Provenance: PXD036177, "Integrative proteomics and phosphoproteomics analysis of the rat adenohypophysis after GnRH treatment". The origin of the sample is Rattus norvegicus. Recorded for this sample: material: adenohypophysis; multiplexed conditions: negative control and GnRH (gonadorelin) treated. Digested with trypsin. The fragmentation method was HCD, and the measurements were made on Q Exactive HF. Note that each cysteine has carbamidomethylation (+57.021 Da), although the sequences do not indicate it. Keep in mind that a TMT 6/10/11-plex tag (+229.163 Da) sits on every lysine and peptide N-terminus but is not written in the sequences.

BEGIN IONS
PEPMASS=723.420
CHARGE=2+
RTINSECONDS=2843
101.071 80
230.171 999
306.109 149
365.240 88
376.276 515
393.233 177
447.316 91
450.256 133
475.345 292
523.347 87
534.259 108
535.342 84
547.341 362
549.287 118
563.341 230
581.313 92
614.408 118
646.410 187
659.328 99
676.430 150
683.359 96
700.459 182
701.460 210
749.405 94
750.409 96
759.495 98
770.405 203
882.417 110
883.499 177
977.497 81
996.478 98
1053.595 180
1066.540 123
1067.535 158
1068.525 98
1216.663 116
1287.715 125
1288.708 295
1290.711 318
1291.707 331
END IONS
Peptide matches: {"YGLLSCFK": "confident"}
Calculated monoisotopic mass: 1444.8154 Da | Bond coverage: 6 of 7 | Source protein: Somatotropin (Gh1, P01244) | Residues: 184-191 | Observed mass: 1444.825 Da | Residues the ladder does not order: S5-C6
Interpreted peaks:
cleaved tag 230.171
y1 376.276
b3 563.341
y4 770.405
y7 1053.595
y5 883.499
b1 393.233
b4 676.430
b2 450.256
a1 365.240
y2 523.347
a3 535.342